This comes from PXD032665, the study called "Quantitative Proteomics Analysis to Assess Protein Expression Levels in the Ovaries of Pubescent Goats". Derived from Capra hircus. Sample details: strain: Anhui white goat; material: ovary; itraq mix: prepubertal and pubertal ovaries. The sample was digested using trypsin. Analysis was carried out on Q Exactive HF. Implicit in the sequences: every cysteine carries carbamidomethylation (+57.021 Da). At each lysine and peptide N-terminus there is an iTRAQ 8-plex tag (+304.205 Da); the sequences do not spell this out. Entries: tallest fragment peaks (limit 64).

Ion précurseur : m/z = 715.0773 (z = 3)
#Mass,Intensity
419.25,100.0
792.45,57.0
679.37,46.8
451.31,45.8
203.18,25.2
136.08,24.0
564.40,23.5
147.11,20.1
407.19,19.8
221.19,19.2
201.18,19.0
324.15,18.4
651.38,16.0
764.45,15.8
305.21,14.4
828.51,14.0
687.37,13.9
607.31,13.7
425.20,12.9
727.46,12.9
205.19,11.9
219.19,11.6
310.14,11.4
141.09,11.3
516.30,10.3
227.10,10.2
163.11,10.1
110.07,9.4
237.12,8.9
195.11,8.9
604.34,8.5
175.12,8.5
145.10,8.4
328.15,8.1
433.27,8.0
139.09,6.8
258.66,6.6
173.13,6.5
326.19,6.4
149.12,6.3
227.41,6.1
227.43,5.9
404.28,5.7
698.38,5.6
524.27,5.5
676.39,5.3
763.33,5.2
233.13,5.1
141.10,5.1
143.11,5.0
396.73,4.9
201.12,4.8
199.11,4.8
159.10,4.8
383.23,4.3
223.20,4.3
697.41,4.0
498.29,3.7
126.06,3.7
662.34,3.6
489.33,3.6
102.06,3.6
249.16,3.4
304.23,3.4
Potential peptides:
#1 NPYLPPETVTYLK, 99%
PTMs: only the fixed ones
Elemental formula: C87[13C]14H159N21[15N]2O27
Explained intensity: 53%
Bond coverage: 8 of 12
Stretches of unproven order: P5-V9
What each peak is:
102.06  E immonium
136.08  Y immonium
195.11  internal PP
227.10  internal PE
324.15  internal PPE
328.15  internal PET
419.25  b1
425.20  internal PPET
451.31  y1
516.30  b2
564.40  y2
651.38  a3
662.34  b3-NH3
676.39  y9++
679.37  b3
727.46  y3
764.45  a4
792.45  b4
828.51  y4